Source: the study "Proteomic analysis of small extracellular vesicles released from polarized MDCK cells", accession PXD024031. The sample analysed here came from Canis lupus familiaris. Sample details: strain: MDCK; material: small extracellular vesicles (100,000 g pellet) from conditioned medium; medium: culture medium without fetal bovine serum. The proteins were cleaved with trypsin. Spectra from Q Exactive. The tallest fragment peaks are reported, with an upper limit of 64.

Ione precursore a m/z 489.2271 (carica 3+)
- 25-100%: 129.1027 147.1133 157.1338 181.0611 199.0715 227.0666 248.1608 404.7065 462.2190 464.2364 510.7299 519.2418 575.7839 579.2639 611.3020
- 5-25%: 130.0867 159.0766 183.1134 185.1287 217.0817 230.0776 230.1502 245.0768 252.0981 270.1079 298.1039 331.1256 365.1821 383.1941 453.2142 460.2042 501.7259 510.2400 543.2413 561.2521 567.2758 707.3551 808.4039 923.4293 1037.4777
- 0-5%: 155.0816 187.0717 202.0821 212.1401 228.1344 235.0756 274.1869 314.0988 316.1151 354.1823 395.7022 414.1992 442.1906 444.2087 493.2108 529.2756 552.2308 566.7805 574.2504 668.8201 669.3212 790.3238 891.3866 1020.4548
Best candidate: EDALNDTKDSETK
Confidence: confident
Modified residues: none
Chemical formula: C58H96N16O28
Monoisotopic mass: 1464.6580 Da
Cleavages seen: 11 of 12
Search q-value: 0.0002
Peak assignments: 129.1027 y1-H2O, 130.0867 y1-NH3, 147.1133 y1, 157.1338 internal-AL-CO, 159.0766 internal-DA-CO, 185.1287 internal-AL, 187.0717 internal-DA, 202.0821 internal-ND-CO, 217.0817 a2, 227.0666 b2-H2O, 228.1344 internal-LN, 230.0776 internal-ND, 230.1502 y2-H2O, 245.0768 b2, 248.1608 y2, 298.1039 b3-H2O, 316.1151 b3, 331.1256 internal-NDT, 354.1823 y6^2, 395.7022 y7-H2O^2, 404.7065 y7^2, 414.1992 internal-DALN, 444.2087 b8^2, 453.2142 y8-H2O^2, 460.2042 internal-DTKD, 462.2190 y8^2, 464.2364 y4, 493.2108 b9-NH3^2, 501.7259 b9^2, 510.2400 y9-H2O^2, 510.7299 y9-NH3^2, 519.2418 y9^2, 543.2413 b5, 561.2521 y5-H2O, 566.7805 y10-H2O^2, 567.2758 y10-NH3^2, 575.7839 y10^2, 579.2639 y5, 611.3020 y11^2, 668.8201 y12^2, 669.3212 y12^2 isotope, 707.3551 y6, 808.4039 y7, 923.4293 y8, 1020.4548 y9-NH3, 1037.4777 y9